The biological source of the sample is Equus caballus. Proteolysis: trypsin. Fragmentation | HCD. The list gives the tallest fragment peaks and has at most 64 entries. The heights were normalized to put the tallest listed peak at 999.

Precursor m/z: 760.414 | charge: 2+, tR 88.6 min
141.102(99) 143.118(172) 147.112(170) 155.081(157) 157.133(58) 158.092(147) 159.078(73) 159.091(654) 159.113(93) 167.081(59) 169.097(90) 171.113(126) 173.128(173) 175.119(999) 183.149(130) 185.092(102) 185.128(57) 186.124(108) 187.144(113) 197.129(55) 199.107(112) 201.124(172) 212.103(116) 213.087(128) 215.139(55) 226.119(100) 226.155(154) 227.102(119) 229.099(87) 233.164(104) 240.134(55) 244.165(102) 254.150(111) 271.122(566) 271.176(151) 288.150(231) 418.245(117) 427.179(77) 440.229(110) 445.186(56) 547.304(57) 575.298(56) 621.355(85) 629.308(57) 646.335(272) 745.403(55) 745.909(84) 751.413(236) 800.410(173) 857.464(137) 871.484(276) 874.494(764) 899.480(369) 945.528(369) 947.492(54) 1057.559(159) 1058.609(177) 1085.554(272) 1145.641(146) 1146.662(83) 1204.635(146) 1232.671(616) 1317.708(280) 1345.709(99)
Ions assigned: 141.102 = internal AP-CO, 155.081 = internal PG, 157.133 = internal LA-CO, 158.092 = y1-NH3, 159.091 = imm. W, 169.097 = internal AP, 173.128 = internal SL-CO, 175.119 = y1, 185.128 = internal LA, 201.124 = internal SL, 226.119 = internal APG, 254.150 = internal PGV, 271.122 = b2-NH3, 271.176 = y2-NH3, 288.150 = b2, 418.245 = y3-NH3, 440.229 = internal PGVW, 445.186 = b4-NH3, 547.304 = a5, 575.298 = b5, 621.355 = y4, 629.308 = b6-NH3, 646.335 = b6, 751.413 = parent-H2O++, 800.410 = b8, 857.464 = y7-NH3, 871.484 = a9, 874.494 = y7, 899.480 = b9, 945.528 = y8, 1057.559 = a10, 1058.609 = y9, 1085.554 = b10, 1145.641 = y10, 1232.671 = y11, 1317.708 = a12, 1345.709 = b12
Candidate sequences:
* MRSSLAPGVWFLR, 99%
Formula: C70H110N20O16S
Calculated mass: 1518.8129 Da
Explained intensity: 76%
Bond coverage: 9 of 12
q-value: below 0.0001
Order taken from the database: M1-R2, P7-G8, F11-L12